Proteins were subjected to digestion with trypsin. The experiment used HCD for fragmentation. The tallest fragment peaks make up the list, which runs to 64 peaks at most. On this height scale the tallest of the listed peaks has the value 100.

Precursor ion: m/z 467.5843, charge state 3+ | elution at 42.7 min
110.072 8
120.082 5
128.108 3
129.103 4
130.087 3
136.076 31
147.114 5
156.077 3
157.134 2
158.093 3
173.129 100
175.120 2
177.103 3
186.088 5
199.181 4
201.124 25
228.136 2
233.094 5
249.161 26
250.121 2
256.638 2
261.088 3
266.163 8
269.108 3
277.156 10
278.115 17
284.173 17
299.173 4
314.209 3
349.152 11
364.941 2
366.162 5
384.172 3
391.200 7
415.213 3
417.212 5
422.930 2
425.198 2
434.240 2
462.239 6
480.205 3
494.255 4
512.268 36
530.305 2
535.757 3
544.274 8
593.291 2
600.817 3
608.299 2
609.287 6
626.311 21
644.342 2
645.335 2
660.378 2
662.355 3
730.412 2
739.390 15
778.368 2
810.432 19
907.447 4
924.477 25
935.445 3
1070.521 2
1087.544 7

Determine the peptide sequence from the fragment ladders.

Precursor: m/z 467.5843; charge: 3+; neutral mass: 1399.731 Da.

y ions, from the C-terminus, starting at water plus a proton (19.018):
y1 147.114: +128.096 = K
y2 284.173: +137.059 = H
y3 415.213: +131.040 = M
y4 512.268: +97.055 = P
y5 626.311: +114.043 = N
y6 739.390: +113.079 = L/I
y7 810.432: +71.042 = A
y8 924.477: +114.045 = N
y9 1087.544: +163.067 = Y
Intact peptide (MH+) less the final y ion: 313.19 = a gap, left open

Here is the b series, read from the N-terminus and starting from a proton (1.007):
b2 201.124: +200.117 = a mass that would fit L/I + S, or T + V
b3 314.209: +113.085 = L/I
b(n) 662.355: +348.146 = a gap, left open

Sequence with mass gaps: [200.117 Da]LYNALNPMHK. Leu and Ile weigh the same, so both are written L.

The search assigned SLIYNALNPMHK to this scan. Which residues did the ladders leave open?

SL weighs 200.116, for the gap of 200.117.
The peptide's calculated mass is 1399.728 Da.

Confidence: 99%
Peak assignments: 110.072 is imm(H), 129.103 is y1-H2O+, 130.087 is y1-NH3+, 136.076 is imm(Y), 147.114 is y1+, 158.093 is internal NA-CO, 173.129 is a2+, 186.088 is internal NA, 201.124 is b2+, 228.136 is internal LN, 249.161 is internal IY-CO, 250.121 is internal YN-CO, 256.638 is y4++, 266.163 is y2-H2O+, 269.108 is internal MH, 277.156 is internal IY, 278.115 is internal YN, 284.173 is y2+, 299.173 is internal NAL, 314.209 is b3+, 349.152 is internal YNA, 366.162 is internal PMH, 391.200 is internal IYN, 415.213 is y3+, 462.239 is internal IYNA, 480.205 is internal NPMH, 494.255 is y4-H2O+, 512.268 is y4+, 535.757 is y9-NH3++, 544.274 is y9++, 600.817 is y10++, 609.287 is y5-NH3+, 626.311 is y5+, 644.342 is b6-H2O+, 662.355 is b6+, 739.390 is y6+, 810.432 is y7+, 907.447 is y8-NH3+, 924.477 is y8+, 1070.521 is y9-NH3+, 1087.544 is y9+